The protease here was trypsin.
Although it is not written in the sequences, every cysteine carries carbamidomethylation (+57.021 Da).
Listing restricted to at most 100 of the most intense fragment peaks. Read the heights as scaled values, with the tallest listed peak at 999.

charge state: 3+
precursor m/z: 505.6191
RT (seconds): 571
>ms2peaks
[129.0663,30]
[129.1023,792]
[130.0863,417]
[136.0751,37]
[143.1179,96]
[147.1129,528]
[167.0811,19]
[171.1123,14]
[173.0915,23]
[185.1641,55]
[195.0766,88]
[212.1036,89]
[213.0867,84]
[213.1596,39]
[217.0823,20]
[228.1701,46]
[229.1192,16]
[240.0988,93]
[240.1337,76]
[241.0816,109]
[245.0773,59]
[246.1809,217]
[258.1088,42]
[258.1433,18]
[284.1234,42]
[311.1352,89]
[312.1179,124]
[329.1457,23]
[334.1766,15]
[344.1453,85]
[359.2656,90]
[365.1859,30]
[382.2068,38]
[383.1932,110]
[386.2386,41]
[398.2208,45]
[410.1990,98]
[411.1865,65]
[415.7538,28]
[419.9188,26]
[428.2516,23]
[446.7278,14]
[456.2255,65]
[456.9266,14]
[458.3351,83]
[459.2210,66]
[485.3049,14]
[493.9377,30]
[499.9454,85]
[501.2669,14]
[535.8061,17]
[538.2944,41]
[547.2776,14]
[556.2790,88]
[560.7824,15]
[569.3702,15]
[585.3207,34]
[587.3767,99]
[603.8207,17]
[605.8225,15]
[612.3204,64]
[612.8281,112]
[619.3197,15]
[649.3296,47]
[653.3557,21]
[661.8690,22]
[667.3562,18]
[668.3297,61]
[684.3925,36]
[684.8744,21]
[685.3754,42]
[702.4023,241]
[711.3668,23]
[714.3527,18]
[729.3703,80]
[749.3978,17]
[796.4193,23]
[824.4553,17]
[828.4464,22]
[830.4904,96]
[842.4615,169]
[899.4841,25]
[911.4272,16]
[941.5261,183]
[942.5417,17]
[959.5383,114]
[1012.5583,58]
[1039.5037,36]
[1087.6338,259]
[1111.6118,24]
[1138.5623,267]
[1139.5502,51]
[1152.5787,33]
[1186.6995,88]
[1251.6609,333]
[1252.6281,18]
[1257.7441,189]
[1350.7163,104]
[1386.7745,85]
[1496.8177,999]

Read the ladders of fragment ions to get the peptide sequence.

The neutral mass calculated from the precursor m/z 505.6191 and charge 3+ is 1513.835 Da.

The y series goes from the C-terminus, and its starting value is water plus a proton (19.018):
y1 147.1129: +128.0951 = K
y2 246.1809: +99.0680 = V
y3 359.2656: +113.0847 = L/I
y4 458.3351: +99.0695 = V
y5 587.3767: +129.0416 = E
y6 702.4023: +115.0256 = D
y7 830.4904: +128.0881 = K
y8 959.5383: +129.0479 = E
y9 1087.6338: +128.0955 = K
y10 1186.6995: +99.0657 = V
y11 1257.7441: +71.0446 = A
y12 1386.7745: +129.0304 = E
Difference between MH+ and the last y ion: 128.07 = Q

b-ion ladder, read starting at the N-terminus, from a single proton (1.007):
b2 258.1088: +257.1015 = tentatively A + W, or C(+57.02) + P, or E + Q, order unknown
b3 329.1457: +71.0369 = A

Answer: the peptide is QEAVKEKDEVLVK, with calculated mass 1513.835 Da. These steps cannot tell L from I.

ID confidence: near certain
Peak labels: 147.11 -> y1 +K, 246.18 -> y2 +V, 359.27 -> y3 +L, 458.34 -> y4 +V, 587.38 -> y5 +E, 702.40 -> y6 +D, 830.49 -> y7 +K, 415.75 -> y7 2+, 959.54 -> y8 +E, 1087.63 -> y9 +K, 1186.70 -> y10 +V, 1257.74 -> y11 +A, 419.92 -> y11 3+, 1386.77 -> y12 +E, 258.11 -> b2 +QE, 329.15 -> b3 +A, 684.87 -> b12 2+, 129.10 -> y1-H2O, 130.09 -> y1-NH3, 228.17 -> y2-H2O, 569.37 -> y5-H2O, 684.39 -> y6-H2O, 685.38 -> y6-NH3, 941.53 -> y8-H2O, 535.81 -> y9-NH3 2+, 240.10 -> b2-H2O, 241.08 -> b2-NH3, 311.14 -> b3-H2O, 312.12 -> b3-NH3, 410.20 -> b4-H2O, 411.19 -> b4-NH3, 538.29 -> b5-H2O, 668.33 -> b6-NH3, 334.18 -> b6-H2O 2+, 796.42 -> b7-NH3, 398.22 -> b7-H2O 2+, 456.23 -> b8-NH3 2+, 1039.50 -> b9-H2O, 1138.56 -> b10-H2O, 1139.55 -> b10-NH3, 1251.66 -> b11-H2O, 1252.63 -> b11-NH3, 1350.72 -> b12-H2O, 499.95 -> precursor-NH3 3+, 143.12 -> internal-AV-CO, 171.11 -> internal-AV, 185.16 -> internal-VL-CO, 213.16 -> internal-VL, 217.08 -> internal-DE-CO, 229.12 -> internal-EV, 240.13 -> internal-KE-H2O, 245.08 -> internal-DE, 258.14 -> internal-KE, 344.15 -> internal-DEV, 386.24 -> internal-KEK, 428.25 -> internal-EAVK, 485.30 -> internal-VKEK, 501.27 -> internal-KEKD